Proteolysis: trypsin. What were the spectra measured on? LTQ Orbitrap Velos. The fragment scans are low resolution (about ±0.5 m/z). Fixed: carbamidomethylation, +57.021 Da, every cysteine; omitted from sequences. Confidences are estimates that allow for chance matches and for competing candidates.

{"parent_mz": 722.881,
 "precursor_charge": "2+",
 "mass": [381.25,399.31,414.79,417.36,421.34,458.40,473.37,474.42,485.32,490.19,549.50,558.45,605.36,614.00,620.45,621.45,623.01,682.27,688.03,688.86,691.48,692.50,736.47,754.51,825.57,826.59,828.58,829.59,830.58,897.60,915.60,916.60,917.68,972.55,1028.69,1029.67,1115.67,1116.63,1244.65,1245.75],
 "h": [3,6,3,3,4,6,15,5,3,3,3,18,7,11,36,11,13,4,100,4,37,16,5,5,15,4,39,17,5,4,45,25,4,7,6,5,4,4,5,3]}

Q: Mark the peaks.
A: 414.79 = y7++ | 417.36 = b4 | 458.40 = y8++ | 473.37 = y4 | 474.42 = y4 M+1 | 558.45 = y10++ | 614.00 = y11-H2O++ | 620.45 = y5 | 621.45 = y5 M+1 | 623.01 = y11++ | 691.48 = y6 | 692.50 = y6 M+1 | 736.47 = b7-H2O | 754.51 = b7 | 825.57 = b8 | 826.59 = b8 M+1 | 828.58 = y7 | 829.59 = y7 M+1 | 897.60 = y8-H2O | 915.60 = y8 | 916.60 = y8 M+1 | 972.55 = b9 | 1028.69 = y9 | 1115.67 = y10 | 1116.63 = y10 M+1 | 1244.65 = y11 | 1245.75 = y11 M+1

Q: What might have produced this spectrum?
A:
  SLESLSHAFGQIR [99%]

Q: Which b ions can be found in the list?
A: b4, b7, b8 and b9.